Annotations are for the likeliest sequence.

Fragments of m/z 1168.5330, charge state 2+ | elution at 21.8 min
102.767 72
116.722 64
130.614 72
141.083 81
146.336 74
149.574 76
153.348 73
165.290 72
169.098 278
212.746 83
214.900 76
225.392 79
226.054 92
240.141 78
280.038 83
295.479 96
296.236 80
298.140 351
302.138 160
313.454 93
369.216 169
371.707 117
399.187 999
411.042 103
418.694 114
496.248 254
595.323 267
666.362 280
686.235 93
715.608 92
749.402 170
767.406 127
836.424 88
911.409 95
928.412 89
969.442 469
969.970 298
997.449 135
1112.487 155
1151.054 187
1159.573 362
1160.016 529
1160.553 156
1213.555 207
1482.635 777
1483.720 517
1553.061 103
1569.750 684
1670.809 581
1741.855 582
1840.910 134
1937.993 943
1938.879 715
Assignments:
169.098  b2
298.140  b3
302.138  int. AET
369.216  int. TPVA
399.187  b4
496.248  b5
767.406  b8
836.424  b9-H2O
969.442  y20²⁺
1160.016  p-NH3²⁺
1482.635  y15
Top hit: PAETPVATSPTATDSTSGDSSRSN (probable, 90%)
Modified residues: none | Elemental formula: C92H150N28O43 | Precursor error: +4.4 ppm | Intensity explained: 33%

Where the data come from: The sample comes from Homo sapiens. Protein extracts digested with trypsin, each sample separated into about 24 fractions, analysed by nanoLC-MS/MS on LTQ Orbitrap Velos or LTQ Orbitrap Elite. Fragmented using HCD.